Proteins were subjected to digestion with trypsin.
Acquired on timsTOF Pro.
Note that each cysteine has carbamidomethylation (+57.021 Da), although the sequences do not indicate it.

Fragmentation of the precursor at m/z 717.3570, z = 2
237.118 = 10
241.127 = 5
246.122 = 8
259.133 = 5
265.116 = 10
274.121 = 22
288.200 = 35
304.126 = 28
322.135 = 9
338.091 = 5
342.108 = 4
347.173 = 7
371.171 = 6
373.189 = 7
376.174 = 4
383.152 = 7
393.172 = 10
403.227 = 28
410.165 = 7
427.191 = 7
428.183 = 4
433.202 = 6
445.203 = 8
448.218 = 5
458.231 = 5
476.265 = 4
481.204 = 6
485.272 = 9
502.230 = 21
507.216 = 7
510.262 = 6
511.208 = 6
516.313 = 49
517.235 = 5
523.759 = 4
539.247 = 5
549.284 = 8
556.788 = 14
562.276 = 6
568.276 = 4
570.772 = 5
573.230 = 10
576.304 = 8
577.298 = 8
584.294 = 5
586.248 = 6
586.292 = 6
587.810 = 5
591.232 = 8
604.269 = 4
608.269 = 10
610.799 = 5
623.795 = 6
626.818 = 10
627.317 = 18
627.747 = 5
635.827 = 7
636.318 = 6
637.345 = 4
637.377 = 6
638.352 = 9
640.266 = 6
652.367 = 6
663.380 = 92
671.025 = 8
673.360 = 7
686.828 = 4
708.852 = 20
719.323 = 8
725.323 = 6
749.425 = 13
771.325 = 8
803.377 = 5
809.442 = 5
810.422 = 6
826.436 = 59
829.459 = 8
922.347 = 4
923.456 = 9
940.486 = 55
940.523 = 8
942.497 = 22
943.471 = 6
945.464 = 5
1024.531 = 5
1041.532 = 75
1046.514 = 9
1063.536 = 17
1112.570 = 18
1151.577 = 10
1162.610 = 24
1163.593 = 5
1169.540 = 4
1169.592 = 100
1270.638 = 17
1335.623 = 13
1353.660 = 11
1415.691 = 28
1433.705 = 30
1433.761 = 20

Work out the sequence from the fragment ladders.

The precursor sits at m/z 717.3570 with charge 2+, so the neutral mass is 1432.699 Da.

We read the y series from the C-terminus, starting from water plus a proton (19.018):
y2 288.200: +269.182 = a gap that could be L/I + R
y3 403.227: +115.027 = D
y4 516.313: +113.086 = L/I
y5 663.380: +147.067 = F
y6 826.436: +163.056 = Y
y7 940.486: +114.050 = N
y8 1041.532: +101.046 = T
y9 1112.570: +71.038 = A
y10 1169.592: +57.022 = G
y11 1270.638: +101.046 = T
Whole peptide (MH+) minus the last y ion: 163.07 = Y

b series | from N-terminus | start H+ (1.007):
b2 265.116: +264.109 = a gap that could be T + Y
b3 322.135: +57.019 = G
b4 393.172: +71.037 = A
b6 608.269: +215.097 = a gap that could be N + T, or Q + S
b7 771.325: +163.056 = Y

What the steps support is YTGATNYFLD[gap 269.182]; they leave the rest open. I and L are not distinguished.

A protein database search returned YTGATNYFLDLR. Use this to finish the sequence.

- LR: calculated 269.185, observed 269.182
The whole peptide comes to 1432.699 Da, against 1432.699 measured.

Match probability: 99%
Assignments:
265.12 b2
288.20 y2
304.13 b3-H2O
322.14 b3
393.17 b4
403.23 y3
516.31 y4
539.25 internal YFLD
556.79 y9^2+
576.30 y10-H2O^2+
591.23 b6-NH3
608.27 b6
626.82 y11-H2O^2+
627.32 y11-NH3^2+
635.83 y11^2+
663.38 y5
708.85 precursor-NH3^2+
771.33 b7
826.44 y6
923.46 y7-NH3
940.49 y7
1041.53 y8
1112.57 y9
1151.58 y10-H2O
1169.59 y10
1270.64 y11
1433.71 precursor